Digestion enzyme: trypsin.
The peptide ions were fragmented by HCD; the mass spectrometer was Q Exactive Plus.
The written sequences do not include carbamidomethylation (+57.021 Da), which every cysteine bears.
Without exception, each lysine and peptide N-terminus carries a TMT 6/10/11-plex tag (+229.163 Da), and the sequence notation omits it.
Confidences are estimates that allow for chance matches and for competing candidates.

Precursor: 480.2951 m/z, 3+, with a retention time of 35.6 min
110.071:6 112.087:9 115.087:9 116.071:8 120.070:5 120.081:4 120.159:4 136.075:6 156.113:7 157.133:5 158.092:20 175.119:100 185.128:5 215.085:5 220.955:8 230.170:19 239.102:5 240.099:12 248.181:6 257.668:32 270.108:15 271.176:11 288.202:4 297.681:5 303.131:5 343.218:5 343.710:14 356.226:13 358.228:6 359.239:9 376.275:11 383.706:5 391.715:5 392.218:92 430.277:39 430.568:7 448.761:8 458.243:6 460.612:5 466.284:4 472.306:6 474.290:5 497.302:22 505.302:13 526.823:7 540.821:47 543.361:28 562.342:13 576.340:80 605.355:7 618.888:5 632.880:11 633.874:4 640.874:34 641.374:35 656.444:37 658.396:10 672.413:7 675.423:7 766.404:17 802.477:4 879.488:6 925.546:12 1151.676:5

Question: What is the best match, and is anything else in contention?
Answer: GARPGDLLAAIR
Confidence in the match: 0.99

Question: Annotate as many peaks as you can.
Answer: 175.119 [y(1) +R], 288.202 [y(2) +I], 359.239 [y(3) +A], 430.277 [y(4) +A], 543.361 [y(5) +L], 656.444 [y(6) +L], 925.546 [y(9) +PGD], 358.228 [b(2) +GA], 257.668 [b(3)(2+) +R], 392.218 [b(6)(2+) +PGD], 448.761 [b(7)(2+) +L], 505.302 [b(8)(2+) +L], 540.821 [b(9)(2+) +A], 1151.676 [b(10) +A], 576.340 [b(10)(2+)], 632.880 [b(11)(2+) +I], 158.092 [y(1)-NH3], 271.176 [y(2)-NH3], 497.302 [b(3)-NH3], 297.681 [b(4)-NH3(2+)], 766.404 [b(6)-NH3], 383.706 [b(6)-NH3(2+)], 879.488 [b(7)-NH3], 474.290 [p-H2O(3+)], 157.133 [internal LA-CO], 185.128 [internal LA], 270.108 [internal PGD], 112.087 [imm. R-NH3], 230.170 [whole tag]

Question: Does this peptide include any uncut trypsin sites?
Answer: No.

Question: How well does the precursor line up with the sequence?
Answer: The expected m/z is 480.2946, making the error +1.1 ppm.

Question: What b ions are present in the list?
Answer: b2, b3, b6, b7, b8, b9, b10 and b11.

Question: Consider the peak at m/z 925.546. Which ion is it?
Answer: That's y(9) at m/z 925.546, in other words the last 9 residues (PGDLLAAIR), charge 1+.